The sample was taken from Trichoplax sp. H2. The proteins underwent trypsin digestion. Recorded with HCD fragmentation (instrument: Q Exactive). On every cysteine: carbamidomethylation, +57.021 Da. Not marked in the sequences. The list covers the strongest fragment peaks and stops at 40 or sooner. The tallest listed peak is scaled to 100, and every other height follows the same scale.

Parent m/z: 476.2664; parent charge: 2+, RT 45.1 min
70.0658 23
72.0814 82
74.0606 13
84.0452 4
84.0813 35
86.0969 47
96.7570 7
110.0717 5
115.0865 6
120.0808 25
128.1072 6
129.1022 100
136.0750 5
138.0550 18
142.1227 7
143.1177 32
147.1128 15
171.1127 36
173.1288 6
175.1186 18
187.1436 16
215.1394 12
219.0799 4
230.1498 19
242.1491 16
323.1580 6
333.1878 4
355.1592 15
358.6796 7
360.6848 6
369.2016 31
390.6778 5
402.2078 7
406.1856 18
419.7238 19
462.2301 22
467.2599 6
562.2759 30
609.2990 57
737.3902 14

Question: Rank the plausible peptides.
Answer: LTKFEASR
Estimated confidence: 99%

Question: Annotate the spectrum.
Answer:
- y(5), 609.2990
- Imm-L/I, 86.0969
- Imm-K-NH3, 84.0813
- y(6)++, 369.2016
- Imm-F, 120.0808
- y(4), 462.2301
- y(7)++, 419.7238
- y(1), 175.1186
- a(2), 187.1436
- y(6), 737.3902
- Imm-T, 74.0606
- b(2), 215.1394
- p-H2O++, 467.2599
- y(6)-NH3++, 360.6848
- Imm-E-H2O, 84.0452
- y(3), 333.1878

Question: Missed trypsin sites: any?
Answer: 1 missed, following K3.

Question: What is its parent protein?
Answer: Large ribosomal subunit protein uL29 (TRIADDRAFT_35487, B3RP19, Trichoplax adhaerens), residues 96 to 103.